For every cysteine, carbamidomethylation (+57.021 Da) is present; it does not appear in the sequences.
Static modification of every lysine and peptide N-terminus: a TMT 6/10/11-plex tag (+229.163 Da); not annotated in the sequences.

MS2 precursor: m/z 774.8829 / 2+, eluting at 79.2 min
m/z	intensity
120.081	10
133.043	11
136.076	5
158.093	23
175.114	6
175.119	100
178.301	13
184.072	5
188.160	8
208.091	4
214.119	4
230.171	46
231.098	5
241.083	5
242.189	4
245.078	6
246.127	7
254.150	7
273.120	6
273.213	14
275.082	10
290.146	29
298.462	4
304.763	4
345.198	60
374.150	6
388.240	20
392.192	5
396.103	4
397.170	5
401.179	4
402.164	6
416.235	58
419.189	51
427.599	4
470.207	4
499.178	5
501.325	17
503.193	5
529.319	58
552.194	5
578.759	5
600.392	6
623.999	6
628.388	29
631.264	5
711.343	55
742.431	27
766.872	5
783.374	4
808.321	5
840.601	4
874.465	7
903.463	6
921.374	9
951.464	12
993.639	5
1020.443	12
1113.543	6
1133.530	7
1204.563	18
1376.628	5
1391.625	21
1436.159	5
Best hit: DAIVNCLDEDR
Conf.: confident, 99%
Modifications: only the fixed ones; Calculated monoisotopic mass: 1547.7453 Da; Error: +3.9 ppm; Matched intensity: 69%; Bond coverage: 8 of 10
Fragment ions: {"175.119": "y1", "290.146": "y2", "419.189": "y3", "921.374": "y7", "1020.443": "y8", "1133.530": "y9", "1204.563": "y10", "345.198": "b1", "416.235": "b2", "529.319": "b3", "628.388": "b4", "742.431": "b5", "158.093": "y1-NH3", "273.120": "y2-NH3", "401.179": "y3-H2O", "402.164": "y3-NH3", "1113.543": "b8-NH3", "388.240": "a2", "501.325": "a3", "600.392": "a4", "214.119": "int(VN)", "245.078": "int(DE)", "275.082": "int(NC)", "374.150": "int(VNC)", "503.193": "int(NCLD)", "133.043": "immonium C(cam)", "230.171": "intact tag"}

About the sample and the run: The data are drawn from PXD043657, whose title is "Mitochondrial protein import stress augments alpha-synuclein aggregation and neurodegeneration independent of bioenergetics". organism=Mus musculus. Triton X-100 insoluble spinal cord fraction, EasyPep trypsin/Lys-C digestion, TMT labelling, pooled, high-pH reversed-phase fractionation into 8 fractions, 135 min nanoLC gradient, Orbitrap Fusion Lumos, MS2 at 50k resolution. Recorded for this sample: material: spinal cord, Triton X-100 insoluble fraction; extract: 0.5% Triton X-100 insoluble fraction. Proteins were cut into peptides with trypsin. Run on Orbitrap Fusion Lumos.